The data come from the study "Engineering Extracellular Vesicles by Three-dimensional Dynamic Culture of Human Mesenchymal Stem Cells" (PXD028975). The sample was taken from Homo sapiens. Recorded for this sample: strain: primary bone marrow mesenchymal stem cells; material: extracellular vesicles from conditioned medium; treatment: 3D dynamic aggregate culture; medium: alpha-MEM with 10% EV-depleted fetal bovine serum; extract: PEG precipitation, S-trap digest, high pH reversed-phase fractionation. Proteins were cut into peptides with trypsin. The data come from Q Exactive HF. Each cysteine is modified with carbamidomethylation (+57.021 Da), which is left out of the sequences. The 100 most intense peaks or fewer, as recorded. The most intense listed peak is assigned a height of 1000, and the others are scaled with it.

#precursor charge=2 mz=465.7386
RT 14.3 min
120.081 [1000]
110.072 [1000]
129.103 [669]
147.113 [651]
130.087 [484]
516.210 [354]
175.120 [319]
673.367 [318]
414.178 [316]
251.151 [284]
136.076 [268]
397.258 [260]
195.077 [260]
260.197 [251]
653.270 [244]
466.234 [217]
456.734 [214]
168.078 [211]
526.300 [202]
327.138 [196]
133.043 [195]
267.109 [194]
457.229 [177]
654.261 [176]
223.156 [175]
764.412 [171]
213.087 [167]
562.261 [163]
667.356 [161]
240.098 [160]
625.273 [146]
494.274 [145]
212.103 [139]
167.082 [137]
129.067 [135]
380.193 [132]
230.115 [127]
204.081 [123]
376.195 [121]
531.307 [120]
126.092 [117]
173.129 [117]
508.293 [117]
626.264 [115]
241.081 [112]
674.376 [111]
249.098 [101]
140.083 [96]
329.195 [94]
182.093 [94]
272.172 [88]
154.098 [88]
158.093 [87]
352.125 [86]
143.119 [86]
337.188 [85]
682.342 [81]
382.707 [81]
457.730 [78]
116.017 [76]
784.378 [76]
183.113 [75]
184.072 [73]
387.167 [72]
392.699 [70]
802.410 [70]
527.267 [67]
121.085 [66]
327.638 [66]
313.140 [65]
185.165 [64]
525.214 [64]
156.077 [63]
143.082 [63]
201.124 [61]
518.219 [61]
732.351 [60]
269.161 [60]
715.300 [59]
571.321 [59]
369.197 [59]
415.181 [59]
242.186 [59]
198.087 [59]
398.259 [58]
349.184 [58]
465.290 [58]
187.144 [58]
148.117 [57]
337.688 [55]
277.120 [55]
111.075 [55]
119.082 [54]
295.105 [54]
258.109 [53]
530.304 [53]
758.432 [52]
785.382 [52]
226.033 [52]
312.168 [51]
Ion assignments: 120.081: imm(F); 110.072: imm(H); 129.103: y1-H2O; 147.113: y1; 130.087: y1-NH3; 516.210: b4-H2O; 673.367: y5; 414.178: int(FEH); 251.151: int(HL); 397.258: y3; 260.197: y2; 653.270: b5-H2O; 456.734: precursor-H2O(2+); 526.300: y4; 327.138: b5-H2O(2+); 267.109: int(EH); 457.229: precursor-NH3(2+); 654.261: b5-NH3; 223.156: int(HL-CO); 240.098: b2-H2O; 380.193: int(EHL); 230.115: a2; 508.293: y4-H2O; 241.081: b2-NH3; 674.376: y5 13C; 249.098: int(EH-H2O); 337.188: y5(2+); 457.730: precursor-NH3(2+) 13C; 387.167: b3-H2O; 802.410: y6; 527.267: int(FEHL); 121.085: imm(F) 13C; 327.638: b5-H2O(2+) 13C; 415.181: int(FEH) 13C; 242.186: y2-H2O; 398.259: y3 13C; 148.117: y1 13C; 337.688: y5(2+) 13C; 277.120: int(EF); 111.075: imm(H) 13C; 258.109: b2
Top candidate: QEFEHLK - 99%
PTMs: none
Monoisotopic mass: 929.4607 Da
Intensity explained: 59%
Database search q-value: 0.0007
Protein: Laminin subunit alpha-4 (LAMA4, Q16363)
Species: Homo sapiens